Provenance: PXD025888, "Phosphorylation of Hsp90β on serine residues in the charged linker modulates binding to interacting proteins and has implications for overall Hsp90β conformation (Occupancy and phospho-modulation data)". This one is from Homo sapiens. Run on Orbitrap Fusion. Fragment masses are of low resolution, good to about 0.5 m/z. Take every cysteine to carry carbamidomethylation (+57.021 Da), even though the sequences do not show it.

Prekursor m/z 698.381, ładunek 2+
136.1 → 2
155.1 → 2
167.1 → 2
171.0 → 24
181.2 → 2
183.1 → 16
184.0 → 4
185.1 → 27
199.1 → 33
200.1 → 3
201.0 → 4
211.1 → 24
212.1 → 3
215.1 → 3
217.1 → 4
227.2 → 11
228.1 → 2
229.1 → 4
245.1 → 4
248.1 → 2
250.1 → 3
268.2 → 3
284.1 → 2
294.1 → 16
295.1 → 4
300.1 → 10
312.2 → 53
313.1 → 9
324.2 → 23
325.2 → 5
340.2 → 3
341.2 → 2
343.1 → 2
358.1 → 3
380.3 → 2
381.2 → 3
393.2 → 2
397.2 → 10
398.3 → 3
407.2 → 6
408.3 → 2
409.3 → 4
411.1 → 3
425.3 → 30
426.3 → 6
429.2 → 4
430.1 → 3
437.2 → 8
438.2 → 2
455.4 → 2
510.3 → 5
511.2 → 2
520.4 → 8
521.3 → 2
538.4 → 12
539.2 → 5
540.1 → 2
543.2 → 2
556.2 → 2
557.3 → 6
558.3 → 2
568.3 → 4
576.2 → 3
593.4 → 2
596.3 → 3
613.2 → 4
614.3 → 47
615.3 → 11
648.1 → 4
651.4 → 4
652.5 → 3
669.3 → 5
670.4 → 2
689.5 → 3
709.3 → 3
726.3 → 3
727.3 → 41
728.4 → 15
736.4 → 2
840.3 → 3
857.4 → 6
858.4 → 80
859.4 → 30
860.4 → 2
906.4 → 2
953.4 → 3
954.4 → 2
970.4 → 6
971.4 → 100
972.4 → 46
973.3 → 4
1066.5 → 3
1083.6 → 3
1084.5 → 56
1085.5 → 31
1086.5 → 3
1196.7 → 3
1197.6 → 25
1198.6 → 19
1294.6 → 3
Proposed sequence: TPLLLMLGQEDR[+10.0083]
Posterior probability: 99%
PTMs: a heavy SILAC label on R12
Elemental formula: C54[13C]6H104N12[15N]4O19S
Calculated mass: 1394.7467 Da
Matched intensity: 75%
Bonds covered: 11 of 11
Source protein: Acylamino-acid-releasing enzyme (APEH, P13798)
Labelled peaks:
- y1-H2O, 167.1
- a2, 171.0
- b2-H2O, 181.2
- y1, 185.1
- b2, 199.1
- a3, 284.1
- b3-H2O, 294.1
- y2, 300.1
- b3, 312.2
- a4, 397.2
- b4-H2O, 407.2
- y3-H2O, 411.1
- b4, 425.3
- b4 M+1, 426.3
- y3, 429.2
- a5, 510.3
- b5-H2O, 520.4
- b5, 538.4
- y4, 557.3
- y4 M+1, 558.3
- y5-H2O, 596.3
- y5, 614.3
- y5 M+1, 615.3
- b6-H2O, 651.4
- y6-H2O, 709.3
- y6, 727.3
- y6 M+1, 728.4
- y7-H2O, 840.3
- y7, 858.4
- y7 M+1, 859.4
- y8-H2O, 953.4
- y8, 971.4
- y8 M+1, 972.4
- y9-H2O, 1066.5
- y9, 1084.5
- y9 M+1, 1085.5
- y10, 1197.6
- y10 M+1, 1198.6
- y11, 1294.6